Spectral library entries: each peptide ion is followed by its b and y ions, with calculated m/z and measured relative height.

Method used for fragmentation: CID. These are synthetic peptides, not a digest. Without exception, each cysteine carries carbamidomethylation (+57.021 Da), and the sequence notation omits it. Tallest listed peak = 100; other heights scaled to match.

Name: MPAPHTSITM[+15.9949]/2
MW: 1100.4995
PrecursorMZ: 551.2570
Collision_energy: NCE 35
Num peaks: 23
166.053 28 y1
229.101 6 b2
267.101 65 y2
267.628 5 b5++
300.138 26 b3
380.185 8 y3
397.190 1 b4
401.692 1 y7++
418.210 2 b8++
437.210 14 y8++
467.217 17 y4
468.734 17 b9++
485.737 100 y9++
534.249 34 b5
568.265 12 y5
635.297 13 b6
705.324 5 y6
722.329 9 b7
802.376 36 y7
835.413 72 b8
873.413 25 y8
936.461 73 b9
970.466 39 y9

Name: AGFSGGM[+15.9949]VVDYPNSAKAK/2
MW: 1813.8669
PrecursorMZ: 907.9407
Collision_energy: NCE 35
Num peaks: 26
346.245 3 y3
417.282 1 y4
504.314 4 y5
546.788 1 y10++
618.357 3 y6
624.245 3 b7
698.350 6 y13++
715.410 45 y7
723.313 9 b8
726.861 8 y14++
770.377 12 y15++
822.381 12 b9
834.888 6 b17++
843.911 9 y16++
872.422 6 y17++
878.473 100 y8
937.408 37 b10
993.500 42 y9
1092.568 33 y10
1100.472 12 b11
1191.637 14 y11
1338.672 3 y12
1395.694 3 y13
1452.715 4 y14
1469.637 3 b15
1597.732 1 b16

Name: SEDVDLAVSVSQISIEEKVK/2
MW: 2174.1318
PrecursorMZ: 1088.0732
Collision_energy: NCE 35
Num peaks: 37
332.109 3 b3
374.276 2 y3
431.177 2 b4
503.319 8 y4
546.204 6 b5
580.830 2 y10++
632.361 12 y5
659.288 5 b6
723.414 2 y13++
730.325 16 b7
745.445 8 y6
758.933 3 y14++
815.475 13 y15++
829.394 17 b8
832.477 32 y7
872.988 12 y16++
916.426 8 b9
922.522 22 y17++
945.562 18 y8
965.486 1 b18++
980.036 7 y18++
1015.020 7 b19++
1015.494 8 b10
1044.557 2 y19++
1073.620 11 y9
1102.526 1 b11
1160.652 70 y10
1230.585 3 b12
1259.721 22 y11
1343.669 6 b13
1346.753 100 y12
1445.821 44 y13
1516.858 27 y14
1629.942 5 y15
1672.828 1 b16
1744.969 3 y16
1801.870 1 b17

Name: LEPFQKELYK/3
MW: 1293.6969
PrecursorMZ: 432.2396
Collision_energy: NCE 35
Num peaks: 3
243.134 13 b2
526.792 100 y8++
591.314 3 y9++

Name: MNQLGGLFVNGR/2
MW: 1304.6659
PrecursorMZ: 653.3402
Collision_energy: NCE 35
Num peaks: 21
232.140 4 y2
246.091 5 b2
346.183 21 y3
374.149 20 b3
445.252 23 y4
487.233 26 b4
530.799 15 y10++
544.255 6 b5
587.820 8 y11++
592.320 42 y5
601.276 3 b6
705.404 9 y6
714.360 8 b7
762.426 25 y7
819.447 100 y8
861.429 6 b8
932.531 34 y9
960.497 10 b9
1060.590 10 y10
1074.540 4 b10
1131.562 1 b11

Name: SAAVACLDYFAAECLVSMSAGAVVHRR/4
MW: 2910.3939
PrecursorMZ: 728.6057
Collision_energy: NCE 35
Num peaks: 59
230.114 7 b3
234.643 1 y3++
246.489 2 y6+++
284.177 3 y4++
289.175 2 y8+++
318.186 2 y9+++
329.182 11 b4
369.230 2 y6++
390.877 2 y11+++
397.741 2 y7++
400.219 9 b5
423.900 2 y12+++
433.259 7 y8++
461.594 6 y13+++
468.279 5 y3
476.775 15 y9++
514.938 11 y14+++
542.296 31 y10++
557.952 15 y15+++
560.250 9 b6
567.347 5 y4
581.631 27 y16+++
585.812 59 y11++
605.310 18 y17+++
635.346 81 y12++
654.333 25 y18+++
666.416 10 y5
673.334 19 b7
691.888 58 y13++
708.687 17 y19+++
737.453 2 y6
747.030 9 y20+++
771.903 86 y14++
784.724 18 y21+++
788.361 23 b8
794.474 7 y7
836.424 85 y15++
838.068 39 y22+++
861.747 69 y23+++
871.943 100 y16++
894.770 67 y24+++
907.462 72 y17++
913.101 15 b26+++
918.449 76 y25+++
942.128 10 y26+++
951.424 20 b9
952.544 16 y9
980.996 33 y18++
1062.527 11 y19++
1083.584 1 y10
1098.492 11 b10
1120.041 17 y20++
1169.530 14 b11
1170.616 8 y11
1176.583 9 y21++
1240.567 6 b12
1256.598 2 y22++
1292.117 2 y23++
1369.609 3 b13

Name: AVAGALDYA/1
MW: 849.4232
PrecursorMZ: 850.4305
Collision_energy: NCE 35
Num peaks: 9
370.208 3 b5
481.229 3 y4
483.293 10 b6
552.266 4 y5
598.320 25 b7
609.288 8 y6
680.325 21 y7
761.383 100 b8
779.393 2 y8

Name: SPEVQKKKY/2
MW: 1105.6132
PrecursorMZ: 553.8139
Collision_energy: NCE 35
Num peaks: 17
185.092 4 b2
310.176 11 y2
314.135 4 b3
397.250 6 y6++
399.229 6 b7++
413.203 7 b4
438.271 7 y3
461.771 8 y7++
463.277 100 b8++
510.298 6 y8++
541.262 6 b5
566.366 1 y4
669.357 7 b6
694.425 7 y5
793.493 13 y6
797.452 22 b7
922.536 3 y7

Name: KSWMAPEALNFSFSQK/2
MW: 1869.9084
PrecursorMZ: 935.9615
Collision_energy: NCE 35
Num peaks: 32
362.203 2 y3
509.272 2 y4
533.254 4 b4
596.304 5 y5
604.291 20 b5
634.320 3 y11++
669.838 3 y12++
701.344 1 b6
743.372 5 y6
755.363 2 b13++
798.879 2 b14++
828.398 3 y14++
830.387 5 b7
857.415 10 y7
862.909 1 b15++
871.914 5 y15++
901.424 5 b8
970.499 7 y8
1014.508 7 b9
1041.536 7 y9
1128.551 2 b10
1170.579 2 y10
1267.632 100 y11
1275.619 5 b11
1338.669 29 y12
1362.651 3 b12
1469.709 8 y13
1509.719 4 b13
1596.752 3 b14
1655.789 3 y14
1724.810 2 b15
1742.821 4 y15

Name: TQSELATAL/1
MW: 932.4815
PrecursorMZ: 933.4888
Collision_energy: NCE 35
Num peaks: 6
488.308 3 y5
559.272 5 b5
630.309 17 b6
704.383 5 y7
731.357 27 b7
802.394 100 b8

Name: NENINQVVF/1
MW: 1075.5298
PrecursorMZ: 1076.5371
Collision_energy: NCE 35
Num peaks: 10
358.136 2 b3
471.220 5 b4
492.282 1 y4
585.263 4 b5
606.325 5 y5
713.321 15 b6
719.409 1 y6
812.390 73 b7
833.452 4 y7
911.458 100 b8

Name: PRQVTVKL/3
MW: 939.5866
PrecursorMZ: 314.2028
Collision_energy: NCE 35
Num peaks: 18
132.102 17 y1
191.614 17 b3++
230.660 17 y4++
241.148 45 b4++
254.161 31 b2
260.197 28 y2
280.194 7 y5++
291.672 45 b5++
341.206 3 b6++
344.224 7 y6++
359.265 59 y3
382.220 41 b3
405.253 31 b7++
422.274 41 y7++
460.313 100 y4
481.288 24 b4
559.381 3 y5
681.404 7 b6

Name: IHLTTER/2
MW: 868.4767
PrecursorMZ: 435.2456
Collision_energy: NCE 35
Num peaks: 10
175.119 2 y1
251.150 55 b2
364.234 19 b3
378.704 56 y6++
405.209 3 y3
465.282 1 b4
506.257 25 y4
619.341 100 y5
695.372 2 b6
756.400 1 y6

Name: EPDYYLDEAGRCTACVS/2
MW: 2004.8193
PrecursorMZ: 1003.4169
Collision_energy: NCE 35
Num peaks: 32
365.149 7 y3
436.186 2 y4
537.234 2 y5
555.737 1 y10++
668.256 2 b5
697.264 5 y6
735.304 1 b12++
751.324 1 y13++
781.340 4 b6
785.828 2 b13++
821.346 6 b14++
832.856 2 y14++
853.365 8 y7
890.369 9 y15++
896.367 26 b7
901.361 45 b15++
910.387 26 y8
938.896 3 y16++
950.896 100 b16++
981.424 16 y9
1025.410 3 b8
1096.447 6 b9
1110.467 12 y10
1153.468 2 b10
1225.494 19 y11
1309.570 8 b11
1338.578 14 y12
1469.600 3 b12
1501.641 6 y13
1570.648 5 b13
1641.685 14 b14
1664.704 1 y14